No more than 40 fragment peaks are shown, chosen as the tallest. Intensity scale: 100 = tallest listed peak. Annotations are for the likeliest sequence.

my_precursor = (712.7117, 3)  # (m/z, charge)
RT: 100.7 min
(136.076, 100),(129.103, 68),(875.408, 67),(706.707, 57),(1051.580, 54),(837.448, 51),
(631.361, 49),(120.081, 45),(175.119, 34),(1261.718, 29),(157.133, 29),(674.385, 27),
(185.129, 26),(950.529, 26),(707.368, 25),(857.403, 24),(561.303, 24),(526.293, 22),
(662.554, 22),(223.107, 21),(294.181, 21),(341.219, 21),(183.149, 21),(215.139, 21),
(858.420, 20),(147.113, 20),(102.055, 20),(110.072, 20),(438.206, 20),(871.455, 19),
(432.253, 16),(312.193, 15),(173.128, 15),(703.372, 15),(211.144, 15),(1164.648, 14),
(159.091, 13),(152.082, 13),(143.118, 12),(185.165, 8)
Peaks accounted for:
ion	m/z
imm E	102.055
imm H	110.072
imm F	120.081
imm Y	136.076
a1	152.082
y1	175.119
PI-CO internal	183.149
PI internal	211.144
IT internal	215.139
PIT-H2O internal	294.181
PIT internal	312.193
y3	432.253
b7++	438.206
y8++	526.293
y4	561.303
y10++	631.361
y5	674.385
precursor-H2O+++	706.707
y6	837.448
b7-H2O	857.403
b7	875.408
y7	950.529
y8	1051.580
y10	1261.718
Suggested sequence: [+42.0106]-HSQFIGYPITLYLEKER, 50%; else [+42.0106]-HSQFLGYPITLYLEKER, 50%
Leucine and isoleucine cannot be told apart here.

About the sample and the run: The sample analysed here came from Homo sapiens. Conditions of this sample: material: cultured breast cancer cells. Protease: trypsin. Fragmentation was done with HCD.